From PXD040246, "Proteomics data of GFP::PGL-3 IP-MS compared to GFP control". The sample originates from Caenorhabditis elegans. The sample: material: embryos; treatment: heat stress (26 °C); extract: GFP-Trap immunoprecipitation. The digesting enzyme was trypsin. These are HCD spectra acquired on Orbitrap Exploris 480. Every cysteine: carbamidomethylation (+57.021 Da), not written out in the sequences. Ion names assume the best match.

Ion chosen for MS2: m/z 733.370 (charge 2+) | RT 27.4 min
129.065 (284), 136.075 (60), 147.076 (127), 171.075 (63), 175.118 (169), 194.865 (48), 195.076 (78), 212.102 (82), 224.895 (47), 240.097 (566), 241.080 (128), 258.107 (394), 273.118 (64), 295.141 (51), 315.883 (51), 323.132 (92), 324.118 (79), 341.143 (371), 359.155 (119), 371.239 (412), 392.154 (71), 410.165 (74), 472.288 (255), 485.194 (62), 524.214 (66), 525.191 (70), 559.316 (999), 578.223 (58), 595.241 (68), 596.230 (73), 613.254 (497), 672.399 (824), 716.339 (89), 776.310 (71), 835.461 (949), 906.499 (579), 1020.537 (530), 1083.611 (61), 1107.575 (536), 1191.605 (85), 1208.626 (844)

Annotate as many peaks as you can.
- imm(Y), 136.075
- y1, 175.118
- b2-H2O, 240.097
- b2-NH3, 241.080
- b2, 258.107
- int. SNA, 273.118
- b3-H2O, 341.143
- b3, 359.155
- y3, 371.239
- y4, 472.288
- y5, 559.316
- b6-H2O, 613.254
- y6, 672.399
- b7-H2O, 776.310
- y7, 835.461
- y8, 906.499
- y9, 1020.537
- y10, 1107.575
- y11-NH3, 1191.605
- y11, 1208.626

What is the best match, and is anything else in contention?
EQTSNAYISTPVR [almost certain]

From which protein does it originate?
26S proteasome non-ATPase regulatory subunit 8 (rpn-12, Q23449), residues 120 to 132.